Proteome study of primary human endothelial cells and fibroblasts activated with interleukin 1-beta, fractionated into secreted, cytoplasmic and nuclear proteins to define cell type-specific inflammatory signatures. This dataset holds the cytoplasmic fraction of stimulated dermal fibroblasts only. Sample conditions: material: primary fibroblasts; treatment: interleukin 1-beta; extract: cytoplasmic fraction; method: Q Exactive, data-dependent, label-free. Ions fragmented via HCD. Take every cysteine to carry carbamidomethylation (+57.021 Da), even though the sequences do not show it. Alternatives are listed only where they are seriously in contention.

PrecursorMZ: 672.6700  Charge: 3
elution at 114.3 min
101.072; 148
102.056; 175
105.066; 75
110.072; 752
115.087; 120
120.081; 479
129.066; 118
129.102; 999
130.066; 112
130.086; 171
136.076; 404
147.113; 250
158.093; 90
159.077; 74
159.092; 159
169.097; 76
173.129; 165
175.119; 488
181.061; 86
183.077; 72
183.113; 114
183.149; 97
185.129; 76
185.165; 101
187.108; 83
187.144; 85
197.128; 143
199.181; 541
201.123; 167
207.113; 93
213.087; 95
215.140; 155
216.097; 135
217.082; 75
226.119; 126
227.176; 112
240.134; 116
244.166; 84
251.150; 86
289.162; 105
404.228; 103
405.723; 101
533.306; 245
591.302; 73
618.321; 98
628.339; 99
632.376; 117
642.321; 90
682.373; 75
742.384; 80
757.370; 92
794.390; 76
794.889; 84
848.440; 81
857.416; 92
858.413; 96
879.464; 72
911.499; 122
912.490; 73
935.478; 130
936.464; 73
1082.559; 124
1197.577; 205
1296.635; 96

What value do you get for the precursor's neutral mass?
Multiplying (m/z − 1.00728) by 3 gives a neutral mass of 2014.988 Da.

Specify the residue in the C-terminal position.
That is arginine (R).

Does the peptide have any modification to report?
No, nothing to report.

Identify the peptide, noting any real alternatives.
LIDSPGHVDFSSEVSTAVR [99%]

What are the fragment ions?
* 102.056 = immonium E
* 110.072 = immonium H
* 120.081 = immonium F
* 158.093 = y1-NH3+
* 175.119 = y1+
* 199.181 = a2+
* 227.176 = b2+
* 533.306 = y5+
* 632.376 = y6+
* 794.390 = y15++
* 794.889 = y15++ 13C
* 848.440 = y8+
* 935.478 = y9+
* 1082.559 = y10+
* 1197.577 = y11+
* 1296.635 = y12+

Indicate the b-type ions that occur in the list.
b2.

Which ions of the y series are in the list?
y1, y5, y6, y8, y9, y10, y11, y12 and y15.